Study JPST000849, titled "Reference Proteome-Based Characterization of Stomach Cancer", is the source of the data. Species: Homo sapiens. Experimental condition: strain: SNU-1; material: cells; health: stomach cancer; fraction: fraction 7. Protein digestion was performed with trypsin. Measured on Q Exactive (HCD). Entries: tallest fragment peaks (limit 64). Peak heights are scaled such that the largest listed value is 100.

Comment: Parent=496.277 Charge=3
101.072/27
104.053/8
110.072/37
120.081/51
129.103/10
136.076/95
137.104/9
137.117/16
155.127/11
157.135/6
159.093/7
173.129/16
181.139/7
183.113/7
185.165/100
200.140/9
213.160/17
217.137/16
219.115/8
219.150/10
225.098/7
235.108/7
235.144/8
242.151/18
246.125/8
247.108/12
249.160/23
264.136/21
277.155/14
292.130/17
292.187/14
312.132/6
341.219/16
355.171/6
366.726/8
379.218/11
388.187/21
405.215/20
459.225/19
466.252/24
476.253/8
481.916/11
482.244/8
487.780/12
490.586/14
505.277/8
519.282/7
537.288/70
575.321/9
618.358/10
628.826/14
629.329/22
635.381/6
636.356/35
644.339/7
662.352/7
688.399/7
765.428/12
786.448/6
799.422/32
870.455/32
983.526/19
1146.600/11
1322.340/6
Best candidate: VIQYLAYVASSHK[Label:13C(6)15N(2)] - firm
Modified residues: a heavy SILAC label on K13; Theoretical neutral mass: 1485.8071 Da; Protein: Myosin-9 (MYH9, P35579); Species: Homo sapiens; Measured neutral mass: 1485.809 Da
What each peak is: [(101.072, "immonium Q"), (110.072, "immonium H"), (136.076, "immonium Y"), (137.117, "y_1-H2O"), (155.127, "y_1"), (185.165, "a_2"), (213.160, "b_2"), (225.098, "SH internal"), (235.108, "AY internal"), (242.151, "IQ internal"), (249.160, "YL-CO internal"), (264.136, "QY-CO internal"), (277.155, "YL internal"), (292.130, "QY internal"), (292.187, "y_2"), (312.132, "SSH internal"), (341.219, "b_3"), (379.218, "y_3"), (405.215, "IQY internal"), (466.252, "y_4"), (476.253, "QYLA internal"), (519.282, "y_5-H2O"), (537.288, "y_5"), (628.826, "y_11-H2O++"), (629.329, "y_11-NH3++"), (636.356, "y_6"), (688.399, "b_6"), (799.422, "y_7"), (870.455, "y_8"), (1146.600, "y_10")]